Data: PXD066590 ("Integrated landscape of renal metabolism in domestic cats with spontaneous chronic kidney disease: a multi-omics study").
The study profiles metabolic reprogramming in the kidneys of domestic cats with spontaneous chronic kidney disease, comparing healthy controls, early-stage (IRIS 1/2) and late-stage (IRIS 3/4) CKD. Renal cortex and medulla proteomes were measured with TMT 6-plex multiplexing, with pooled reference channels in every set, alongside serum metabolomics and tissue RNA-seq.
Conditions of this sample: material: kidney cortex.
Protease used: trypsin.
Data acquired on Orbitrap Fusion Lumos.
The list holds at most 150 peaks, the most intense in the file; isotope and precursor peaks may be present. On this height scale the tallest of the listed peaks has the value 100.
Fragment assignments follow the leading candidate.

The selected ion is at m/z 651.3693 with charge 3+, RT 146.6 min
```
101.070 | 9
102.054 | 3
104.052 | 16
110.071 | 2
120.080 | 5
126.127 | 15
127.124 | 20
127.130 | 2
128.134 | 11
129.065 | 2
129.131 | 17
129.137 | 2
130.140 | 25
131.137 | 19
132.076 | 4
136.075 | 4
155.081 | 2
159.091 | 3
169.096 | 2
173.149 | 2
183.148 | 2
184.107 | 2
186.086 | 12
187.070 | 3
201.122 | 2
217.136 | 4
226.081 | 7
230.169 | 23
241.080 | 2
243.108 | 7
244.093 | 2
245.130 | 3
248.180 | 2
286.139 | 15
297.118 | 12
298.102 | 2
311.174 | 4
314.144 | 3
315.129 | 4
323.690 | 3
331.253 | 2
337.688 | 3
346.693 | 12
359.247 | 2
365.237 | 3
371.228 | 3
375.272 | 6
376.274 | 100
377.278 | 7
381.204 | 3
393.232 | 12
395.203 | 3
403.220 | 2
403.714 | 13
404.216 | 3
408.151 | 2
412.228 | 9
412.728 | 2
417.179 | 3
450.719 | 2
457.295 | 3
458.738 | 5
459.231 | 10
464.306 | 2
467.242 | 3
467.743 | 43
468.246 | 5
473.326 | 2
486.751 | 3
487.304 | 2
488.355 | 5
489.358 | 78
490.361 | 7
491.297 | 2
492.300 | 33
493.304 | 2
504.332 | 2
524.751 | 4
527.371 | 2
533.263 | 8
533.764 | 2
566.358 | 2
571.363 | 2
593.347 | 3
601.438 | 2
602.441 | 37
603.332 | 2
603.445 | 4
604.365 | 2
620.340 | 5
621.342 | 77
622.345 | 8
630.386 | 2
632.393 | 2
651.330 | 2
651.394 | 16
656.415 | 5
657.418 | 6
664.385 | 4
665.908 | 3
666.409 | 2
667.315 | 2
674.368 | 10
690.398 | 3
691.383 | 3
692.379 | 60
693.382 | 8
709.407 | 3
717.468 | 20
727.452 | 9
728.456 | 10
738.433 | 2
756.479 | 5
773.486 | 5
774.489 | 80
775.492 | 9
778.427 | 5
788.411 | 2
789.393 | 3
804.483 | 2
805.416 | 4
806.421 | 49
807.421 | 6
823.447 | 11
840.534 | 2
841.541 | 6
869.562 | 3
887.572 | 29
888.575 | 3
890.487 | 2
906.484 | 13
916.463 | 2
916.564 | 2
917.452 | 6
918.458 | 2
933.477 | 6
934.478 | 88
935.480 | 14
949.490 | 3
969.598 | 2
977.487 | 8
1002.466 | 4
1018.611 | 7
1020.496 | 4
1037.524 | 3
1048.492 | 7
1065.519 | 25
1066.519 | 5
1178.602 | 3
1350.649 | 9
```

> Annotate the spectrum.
{"376.274": "y1", "934.478": "b6", "774.489": "y5", "489.358": "y2", "621.342": "b3", "692.379": "b4", "806.421": "b5", "602.441": "y3", "492.300": "b2", "887.572": "y6", "130.140": "tag reporter", "1065.519": "b7", "230.169": "cleaved tag", "127.124": "tag reporter", "717.468": "y4", "131.137": "tag reporter", "129.131": "tag reporter", "104.052": "immonium M", "286.139": "internal LGD", "126.127": "tag reporter", "935.480": "b6 iso1", "906.484": "a6", "393.232": "b1", "186.086": "internal AN", "297.118": "internal EAN-18", "128.134": "tag reporter", "674.368": "b4-18", "1350.649": "b10", "101.070": "immonium Q", "775.492": "y5 iso1", "622.345": "b3 iso1", "693.382": "b4 iso1", "377.278": "y1 iso1", "1018.611": "y7", "1048.492": "b7-17", "490.361": "y2 iso1", "243.108": "internal NQ", "917.452": "b6-17", "807.421": "b5 iso1", "756.479": "y5-18", "778.427": "a5", "1066.519": "b7 iso1", "664.385": "a4", "217.136": "internal ML-28", "136.075": "immonium Y", "315.129": "internal EAN", "603.445": "y3 iso1", "888.575": "y6 iso1", "417.179": "internal MLGD", "593.347": "a3", "1037.524": "a7", "102.054": "immonium E", "1178.602": "b8", "365.237": "a1", "789.393": "b5-17", "245.130": "internal ML", "314.144": "internal ANQ", "869.562": "y6-18", "464.306": "a2", "916.463": "b6-18", "359.247": "y1-17", "127.130": "tag reporter", "129.137": "tag reporter", "603.332": "b3-18", "493.304": "b2 iso1", "788.411": "b5-18", "918.458": "b6-17 iso1"}

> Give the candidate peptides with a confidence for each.
[+229.1629]-YVEANQMLGDLIK[+229.1629], 0.99